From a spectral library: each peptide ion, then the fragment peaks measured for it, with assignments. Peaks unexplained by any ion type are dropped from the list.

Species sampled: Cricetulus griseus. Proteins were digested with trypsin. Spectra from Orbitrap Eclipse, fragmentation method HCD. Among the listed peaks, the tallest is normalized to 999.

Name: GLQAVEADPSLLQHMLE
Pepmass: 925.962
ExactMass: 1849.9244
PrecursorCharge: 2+
data:
  171.112: 262  # b2
  200.103: 165  # internal QA
  201.123: 107  # internal SL
  229.118: 103  # internal VE
  242.148: 99  # internal LQ
  282.145: 103  # b3-NH3
  299.171: 802  # b3
  370.208: 936  # b4
  469.276: 248  # b5
  510.249: 112  # internal LQHM
  529.238: 309  # y4
  598.321: 122  # b6
  640.275: 100  # y5-NH3
  657.299: 106  # y5
  669.350: 91  # b7
  770.382: 122  # y6
  1067.552: 999  # y9
  1182.571: 235  # y10
  1235.596: 139  # y11-H2O
  1253.612: 393  # y11
  1364.654: 96  # y12-H2O
  1382.651: 471  # y12
  1383.656: 523  # y12+i
  1481.716: 279  # y13
  1552.770: 257  # y14
  1553.769: 268  # y14+i
P(correct): 0.99

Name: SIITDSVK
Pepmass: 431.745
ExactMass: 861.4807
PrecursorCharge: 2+
data:
  101.107: 31  # K immonium
  129.102: 393  # y1-H2O
  130.086: 85  # y1-NH3
  147.112: 246  # y1
  173.128: 999  # a2
  183.112: 36  # b2-H2O
  201.123: 232  # b2
  333.212: 35  # y3
  417.200: 45  # internal ITDS
  448.241: 42  # y4
  549.284: 195  # y5
  662.371: 500  # y6
P(correct): 0.98